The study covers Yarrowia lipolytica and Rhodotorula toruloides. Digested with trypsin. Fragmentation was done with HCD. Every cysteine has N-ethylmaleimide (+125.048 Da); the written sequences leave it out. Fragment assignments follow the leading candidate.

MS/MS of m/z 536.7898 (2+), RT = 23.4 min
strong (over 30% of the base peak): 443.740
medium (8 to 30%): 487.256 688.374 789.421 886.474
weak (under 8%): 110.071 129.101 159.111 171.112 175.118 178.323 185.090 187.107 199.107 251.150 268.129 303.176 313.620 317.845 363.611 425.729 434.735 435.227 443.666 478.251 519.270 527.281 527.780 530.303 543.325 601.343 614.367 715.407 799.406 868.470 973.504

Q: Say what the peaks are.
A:
* 175.118 = y1 +R
* 303.176 = y2 +Q
* 530.303 = y4 +NI
* 601.343 = y5 +A
* 688.374 = y6 +S
* 789.421 = y7 +T
* 886.474 = y8 +P
* 443.740 = y8(2+)
* 973.504 = y9 +S
* 487.256 = y9(2+)
* 187.107 = b2 +VS
* 868.470 = y8-H2O
* 434.735 = y8-H2O(2+)
* 435.227 = y8-NH3(2+)
* 478.251 = y9-H2O(2+)
* 159.111 = a2
* 527.780 = prec-H2O(2+)
* 171.112 = int PT-CO
* 185.090 = int SP
* 199.107 = int PT

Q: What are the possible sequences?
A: VSPTSANIQR (high)